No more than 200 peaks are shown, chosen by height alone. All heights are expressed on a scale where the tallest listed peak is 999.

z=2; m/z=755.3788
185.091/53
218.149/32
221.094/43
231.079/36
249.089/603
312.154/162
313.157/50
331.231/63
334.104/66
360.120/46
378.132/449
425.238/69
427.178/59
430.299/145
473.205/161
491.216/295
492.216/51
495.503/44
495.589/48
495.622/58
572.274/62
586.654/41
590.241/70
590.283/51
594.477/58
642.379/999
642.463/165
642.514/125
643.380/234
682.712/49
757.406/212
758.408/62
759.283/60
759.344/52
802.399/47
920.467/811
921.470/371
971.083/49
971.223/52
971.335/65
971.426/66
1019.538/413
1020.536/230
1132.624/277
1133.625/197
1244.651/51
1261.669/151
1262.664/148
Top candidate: M(ox)TELVYDPDVIAK
Confidence in the match: 0.99
Alternatives: nothing close
Modifications: oxidation on M1; Formula: C67H108N14O23S; Monoisotopic mass: 1508.7432 Da; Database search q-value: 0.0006; Source protein: Clathrin heavy chain (SS50377_14164, V6LQ88); Position in protein: 1177-1189; Observed mass: 1508.743 Da; Order taken from the database: M1-T2, P8-D9, A12-K13
Assigned peaks:
- y2, 218.149
- y3, 331.231
- y4, 430.299
- y6, 642.379
- y7, 757.406
- y8, 920.467
- y9, 1019.538
- y10, 1132.624
- y11, 1261.669
- b2, 249.089
- b3, 378.132
- b4, 491.216
- b5, 590.283
- b2-64, 185.091
- b2-18, 231.079
- b3-18, 360.120
- b4-18, 473.205
- b5-18, 572.274
- a2, 221.094
- int(PDV), 312.154
- int(PDVI), 425.238
- int(DPDV), 427.178
- int(PDV)+i, 313.157
- b4+i, 492.216
- y6+i, 643.380
- y7+i, 758.408
- y8+i, 921.470
- y9+i, 1020.536
- y10+i, 1133.625
- y11+i, 1262.664

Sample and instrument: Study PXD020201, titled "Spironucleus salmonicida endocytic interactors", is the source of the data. Sample source (organism): Spironucleus salmonicida. Sample conditions: extract: native anti-HA co-immunoprecipitation eluate. Enzymatic digestion was performed using trypsin. Instrument: Orbitrap Fusion Lumos.